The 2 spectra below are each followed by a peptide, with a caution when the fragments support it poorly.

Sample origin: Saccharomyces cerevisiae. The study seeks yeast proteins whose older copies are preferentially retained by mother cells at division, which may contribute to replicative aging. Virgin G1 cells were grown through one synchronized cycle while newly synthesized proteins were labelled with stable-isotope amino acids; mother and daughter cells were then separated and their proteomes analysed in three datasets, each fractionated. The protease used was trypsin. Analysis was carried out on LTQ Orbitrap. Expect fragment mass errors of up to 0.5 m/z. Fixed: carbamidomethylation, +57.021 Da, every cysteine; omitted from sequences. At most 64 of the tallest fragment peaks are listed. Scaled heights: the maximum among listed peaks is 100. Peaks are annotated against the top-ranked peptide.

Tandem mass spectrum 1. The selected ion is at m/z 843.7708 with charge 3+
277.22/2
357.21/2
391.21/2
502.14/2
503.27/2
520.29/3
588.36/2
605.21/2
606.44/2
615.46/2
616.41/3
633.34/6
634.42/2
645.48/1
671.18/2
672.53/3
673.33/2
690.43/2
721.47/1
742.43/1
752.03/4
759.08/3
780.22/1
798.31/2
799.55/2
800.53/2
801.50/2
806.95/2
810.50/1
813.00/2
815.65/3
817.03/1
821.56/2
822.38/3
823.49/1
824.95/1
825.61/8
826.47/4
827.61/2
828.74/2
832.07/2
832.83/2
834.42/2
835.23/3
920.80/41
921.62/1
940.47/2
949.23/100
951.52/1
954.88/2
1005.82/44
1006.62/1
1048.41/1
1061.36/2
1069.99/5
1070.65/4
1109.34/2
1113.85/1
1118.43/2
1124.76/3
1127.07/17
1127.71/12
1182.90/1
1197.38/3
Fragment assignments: 672.53: y6; 800.53: y7; 759.08: y13 2+; 815.65: y14 2+; 920.80: y16 2+; 949.23: y17 2+; 1005.82: y18 2+; 1127.07: y20 2+; 391.21: b3; 520.29: b4; 633.34: b5; 690.43: b6; 1127.71: b10; 1061.36: y19-H2O 2+; 615.46: b5-H2O; 616.41: b5-NH3; 634.42: b5 13C
Interpretation: FENELGPIINQLTFLQHVSSDK
Confidence: 90%
PTMs: none
Residues whose order the peaks leave open: F1-E2, P7-I8, Q11-L15, H17-K22

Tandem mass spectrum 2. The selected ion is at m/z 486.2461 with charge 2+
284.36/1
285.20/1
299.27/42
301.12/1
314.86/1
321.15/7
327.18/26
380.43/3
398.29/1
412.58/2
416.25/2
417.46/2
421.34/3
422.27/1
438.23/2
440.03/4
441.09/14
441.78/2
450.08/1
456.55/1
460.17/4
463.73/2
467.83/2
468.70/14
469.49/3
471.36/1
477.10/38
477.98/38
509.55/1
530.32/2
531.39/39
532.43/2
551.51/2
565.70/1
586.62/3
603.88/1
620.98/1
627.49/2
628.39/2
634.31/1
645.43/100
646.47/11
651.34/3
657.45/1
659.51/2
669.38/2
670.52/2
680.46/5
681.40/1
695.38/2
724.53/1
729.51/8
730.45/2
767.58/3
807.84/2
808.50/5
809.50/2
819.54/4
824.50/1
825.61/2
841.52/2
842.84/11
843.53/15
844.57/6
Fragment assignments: 321.15: y3; 531.39: y5; 645.43: y6; 808.50: y7; 327.18: b2; 441.09: b3; 651.34: b5; 416.25: y4-H2O; 628.39: y6-NH3; 299.27: a2; 477.10: precursor-H2O 2+; 532.43: y5 13C; 646.47: y6 13C; 809.50: y7 13C
Interpretation: YYNPISSK
Confidence: 75%